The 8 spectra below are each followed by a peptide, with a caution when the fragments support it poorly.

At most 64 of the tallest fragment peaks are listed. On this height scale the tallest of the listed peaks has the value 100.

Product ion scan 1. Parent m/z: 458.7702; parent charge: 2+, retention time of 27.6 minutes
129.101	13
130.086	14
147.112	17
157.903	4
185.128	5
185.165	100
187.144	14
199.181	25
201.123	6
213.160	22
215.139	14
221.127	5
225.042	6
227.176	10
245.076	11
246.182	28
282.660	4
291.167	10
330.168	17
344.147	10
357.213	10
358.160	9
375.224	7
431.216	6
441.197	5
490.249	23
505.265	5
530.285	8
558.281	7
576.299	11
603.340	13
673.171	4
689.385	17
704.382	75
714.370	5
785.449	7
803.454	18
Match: LVTLDEVK
ID confidence: firm
Other possibilities: none in contention
Modified residues: none | Monoisotopic mass: 915.5277 Da
Ion assignments: y1-H2O 129.101, y1-NH3 130.086, y1 147.112, a2 185.165, int TL-CO 187.144, int VT 201.123, b2 213.160, int TL 215.139, int DE 245.076, y2 246.182, int TLD 330.168, int DEV 344.147, y3-H2O 357.213, int LDE 358.160, y3 375.224, y4 490.249, y5 603.340, y6 704.382, y7-H2O 785.449, y7 803.454

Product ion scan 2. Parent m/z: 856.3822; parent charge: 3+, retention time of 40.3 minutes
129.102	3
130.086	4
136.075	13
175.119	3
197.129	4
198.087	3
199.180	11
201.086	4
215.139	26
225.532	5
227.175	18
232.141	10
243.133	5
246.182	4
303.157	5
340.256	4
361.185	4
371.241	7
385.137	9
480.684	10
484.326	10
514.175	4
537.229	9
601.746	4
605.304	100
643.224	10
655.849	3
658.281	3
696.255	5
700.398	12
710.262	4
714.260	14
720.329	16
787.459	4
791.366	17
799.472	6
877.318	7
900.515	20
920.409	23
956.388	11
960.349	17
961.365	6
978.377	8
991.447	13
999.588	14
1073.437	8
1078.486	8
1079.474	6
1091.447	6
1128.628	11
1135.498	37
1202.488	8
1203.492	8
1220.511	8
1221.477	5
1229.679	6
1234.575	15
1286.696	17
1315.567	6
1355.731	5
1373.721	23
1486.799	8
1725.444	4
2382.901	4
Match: ELPDGDEEAYTIVGSAEADPFEGR
ID confidence: firm
Other possibilities: none in contention
Modified residues: none | Monoisotopic mass: 2566.1347 Da
Ion assignments: immonium Y 136.075, y1 175.119, int EA 201.086, a2 215.139, y2 232.141, b2 243.133, y5++ 303.157, y3 361.185, int PDGD 385.137, int PDGDE 514.175, y5 605.304, int PDGDEE 643.224, y6 720.329, y7 791.366, y8 920.409, b9 956.388, y9 991.447, y10 1078.486, y11 1135.498, b11-H2O 1202.488, b11-H2O M+1 1203.492, b11 1220.511, y12 1234.575, b12-H2O 1315.567

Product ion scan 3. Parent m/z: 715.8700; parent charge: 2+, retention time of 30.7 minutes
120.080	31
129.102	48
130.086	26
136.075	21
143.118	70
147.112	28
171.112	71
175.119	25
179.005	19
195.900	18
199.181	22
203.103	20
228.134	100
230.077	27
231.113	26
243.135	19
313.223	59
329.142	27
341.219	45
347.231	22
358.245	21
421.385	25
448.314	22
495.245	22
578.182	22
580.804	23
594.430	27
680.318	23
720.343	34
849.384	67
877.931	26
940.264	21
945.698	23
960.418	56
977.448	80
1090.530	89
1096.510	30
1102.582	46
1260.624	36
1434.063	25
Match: AVGLIQEDEELSK
ID confidence: firm
Other possibilities: none in contention
Modified residues: none | Monoisotopic mass: 1429.7300 Da
Ion assignments: y1-H2O 129.102, y1-NH3 130.086, a2 143.118, y1 147.112, b2 171.112, b3 228.134, int EL 243.135, a4 313.223, b4 341.219, y3 347.231, y6 720.343, y7 849.384, y8-NH3 960.418, y8 977.448, y9 1090.530, y11 1260.624

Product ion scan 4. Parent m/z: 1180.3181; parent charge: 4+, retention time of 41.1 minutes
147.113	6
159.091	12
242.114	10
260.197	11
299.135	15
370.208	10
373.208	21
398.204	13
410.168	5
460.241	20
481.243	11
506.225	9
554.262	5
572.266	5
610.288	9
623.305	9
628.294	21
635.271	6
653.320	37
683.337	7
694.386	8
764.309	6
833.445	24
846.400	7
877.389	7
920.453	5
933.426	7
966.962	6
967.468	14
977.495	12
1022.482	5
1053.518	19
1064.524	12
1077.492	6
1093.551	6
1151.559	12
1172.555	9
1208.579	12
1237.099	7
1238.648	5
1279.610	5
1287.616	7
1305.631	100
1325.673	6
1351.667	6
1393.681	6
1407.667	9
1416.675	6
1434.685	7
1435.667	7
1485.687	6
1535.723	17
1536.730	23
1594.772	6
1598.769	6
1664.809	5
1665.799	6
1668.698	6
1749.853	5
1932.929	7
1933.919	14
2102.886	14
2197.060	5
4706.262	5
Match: no reliable match

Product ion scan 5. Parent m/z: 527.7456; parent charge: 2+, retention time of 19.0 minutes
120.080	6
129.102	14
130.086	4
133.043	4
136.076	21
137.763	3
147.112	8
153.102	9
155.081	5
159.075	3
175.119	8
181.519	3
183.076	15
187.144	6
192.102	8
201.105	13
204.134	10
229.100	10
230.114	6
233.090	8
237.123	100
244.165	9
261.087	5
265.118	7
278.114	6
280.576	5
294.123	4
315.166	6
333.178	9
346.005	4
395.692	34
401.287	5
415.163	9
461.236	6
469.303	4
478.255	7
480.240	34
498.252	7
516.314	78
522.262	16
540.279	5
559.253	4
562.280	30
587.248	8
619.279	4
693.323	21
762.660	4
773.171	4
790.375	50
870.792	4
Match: TYPMTQEGK
ID confidence: firm
Other possibilities: none in contention
Modified residues: none | Monoisotopic mass: 1053.4801 Da
Ion assignments: y1-H2O 129.102, y1-NH3 130.086, immonium Y 136.076, y1 147.112, int PM-CO 201.105, y2 204.134, int PM 229.100, int TQ 230.114, a2 237.123, b2 265.118, y3-H2O 315.166, y3 333.178, y7++ 395.692, y4 461.236, y5 562.280, int PMTQE 587.248, y6 693.323, y7 790.375

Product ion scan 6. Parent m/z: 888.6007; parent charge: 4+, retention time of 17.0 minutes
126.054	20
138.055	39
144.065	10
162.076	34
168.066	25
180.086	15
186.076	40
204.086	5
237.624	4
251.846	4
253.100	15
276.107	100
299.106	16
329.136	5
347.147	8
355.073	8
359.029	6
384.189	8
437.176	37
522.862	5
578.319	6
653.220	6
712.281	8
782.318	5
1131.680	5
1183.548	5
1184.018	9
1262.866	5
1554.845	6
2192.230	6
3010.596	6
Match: unidentified

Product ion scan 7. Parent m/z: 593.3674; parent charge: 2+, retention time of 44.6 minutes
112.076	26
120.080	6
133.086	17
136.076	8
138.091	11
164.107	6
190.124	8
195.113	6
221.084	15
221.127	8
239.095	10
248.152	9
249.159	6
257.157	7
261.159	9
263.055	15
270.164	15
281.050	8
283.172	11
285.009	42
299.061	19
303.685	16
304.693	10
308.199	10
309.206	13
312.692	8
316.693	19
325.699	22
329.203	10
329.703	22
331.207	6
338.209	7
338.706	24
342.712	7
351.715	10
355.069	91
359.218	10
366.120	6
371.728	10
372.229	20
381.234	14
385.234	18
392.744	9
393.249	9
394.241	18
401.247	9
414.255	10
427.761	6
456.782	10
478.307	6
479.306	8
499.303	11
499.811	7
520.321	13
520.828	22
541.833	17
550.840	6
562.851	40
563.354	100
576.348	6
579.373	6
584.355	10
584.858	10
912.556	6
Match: no reliable match

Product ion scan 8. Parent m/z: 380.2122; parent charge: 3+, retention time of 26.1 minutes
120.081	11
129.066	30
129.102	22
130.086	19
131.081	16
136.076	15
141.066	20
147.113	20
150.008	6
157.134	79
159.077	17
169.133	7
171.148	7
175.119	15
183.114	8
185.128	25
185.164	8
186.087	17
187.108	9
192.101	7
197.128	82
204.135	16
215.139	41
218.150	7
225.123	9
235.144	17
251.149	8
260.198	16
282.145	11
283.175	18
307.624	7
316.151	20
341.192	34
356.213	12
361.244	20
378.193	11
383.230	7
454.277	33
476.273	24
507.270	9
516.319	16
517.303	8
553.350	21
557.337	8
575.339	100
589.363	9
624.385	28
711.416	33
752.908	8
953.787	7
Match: EIGGASAVLHGK
ID confidence: firm
Other possibilities: none in contention
Modified residues: none | Monoisotopic mass: 1137.6142 Da
Ion assignments: y1-H2O 129.102, y1-NH3 130.086, y1 147.113, int GGA 186.087, y2-NH3 187.108, y2 204.135, a2 215.139, b2-H2O 225.123, b3-H2O 282.145, y3 341.192, y7++ 356.213, y4 454.277, y5 553.350, y6 624.385, y7 711.416

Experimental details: Digested with trypsin. MS instrument: Q Exactive HF | fragmentation: HCD.